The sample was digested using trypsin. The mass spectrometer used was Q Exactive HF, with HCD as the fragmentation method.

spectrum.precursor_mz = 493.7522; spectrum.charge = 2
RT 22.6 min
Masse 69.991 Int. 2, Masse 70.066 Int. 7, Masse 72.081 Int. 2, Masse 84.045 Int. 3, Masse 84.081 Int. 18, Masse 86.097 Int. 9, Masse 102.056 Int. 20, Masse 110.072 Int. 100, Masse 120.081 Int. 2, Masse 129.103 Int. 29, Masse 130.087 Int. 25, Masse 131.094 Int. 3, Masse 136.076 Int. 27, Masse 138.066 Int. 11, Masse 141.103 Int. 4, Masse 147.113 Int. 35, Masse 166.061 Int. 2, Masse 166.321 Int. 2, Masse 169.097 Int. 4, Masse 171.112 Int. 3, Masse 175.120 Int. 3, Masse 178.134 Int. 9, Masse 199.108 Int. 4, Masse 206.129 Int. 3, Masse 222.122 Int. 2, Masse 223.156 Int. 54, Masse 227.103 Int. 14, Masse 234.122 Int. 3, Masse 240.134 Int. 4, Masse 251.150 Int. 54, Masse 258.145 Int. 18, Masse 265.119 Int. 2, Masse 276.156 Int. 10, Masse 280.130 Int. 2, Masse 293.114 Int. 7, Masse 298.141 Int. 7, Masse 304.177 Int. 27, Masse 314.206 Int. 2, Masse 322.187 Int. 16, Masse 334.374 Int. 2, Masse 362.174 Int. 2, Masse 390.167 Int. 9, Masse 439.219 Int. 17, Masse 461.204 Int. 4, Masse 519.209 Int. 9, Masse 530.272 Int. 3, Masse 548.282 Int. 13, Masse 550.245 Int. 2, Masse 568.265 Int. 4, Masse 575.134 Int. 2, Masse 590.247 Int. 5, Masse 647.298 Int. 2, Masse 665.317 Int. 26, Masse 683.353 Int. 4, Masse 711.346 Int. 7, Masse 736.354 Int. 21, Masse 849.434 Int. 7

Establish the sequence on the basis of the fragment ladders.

The precursor at m/z 493.7522, charge 2+, has a neutral mass of 985.490 Da.

From the C-terminus, the y series, with water plus one proton (19.018) as its origin:
y1 147.113: +128.095 = K
y2 276.156: +129.043 = E
y3 439.219: +163.063 = Y
y4 568.265: +129.046 = E
y5 665.317: +97.052 = P
y6 736.354: +71.037 = A
y7 849.434: +113.080 = L/I
Final y -> MH+: 137.06 = H

We read the b series from the N-terminus, starting from a proton (1.007):
b2 251.150: +250.143 = a gap (could be H + L/I, in either order)
b3 322.187: +71.037 = A
b5 548.282: +226.095 = a gap (could be E + P, in either order)
b6 711.346: +163.064 = Y
Final b -> MH+ less water: 257.14 = a gap (could be E + K, or R + T, in either order)

The peptide assignment is HLAPEYEK, for which the calculated mass is 985.487 Da. Telling L from I takes more than these masses.

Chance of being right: 0.99
Fragment assignments:
H immonium 110.072
b2 251.150
a2 223.156
y1 147.113
y1-H2O 129.103
Y immonium 136.076
b3-H2O 304.177
y5 665.317
y1-NH3 130.087
y6 736.354
E immonium 102.056
K-NH3 immonium 84.081
y2-H2O 258.145
y3 439.219
b3 322.187
internal-PE 227.103
b5 548.282
y2 276.156
internal-PEY 390.167
L/I immonium 86.097
internal-PEYE 519.209
P immonium 70.066
b6 711.346
internal-APE 298.141
internal-EY 293.114
y7 849.434
internal-AP-CO 141.103
internal-AP 169.097
internal-PE-CO 199.108
a6 683.353
internal-APEY 461.204
y4 568.265
E-H2O immonium 84.045
b5-H2O 530.272
internal-EY-CO 265.119
y5-H2O 647.298
internal-APE-H2O 280.130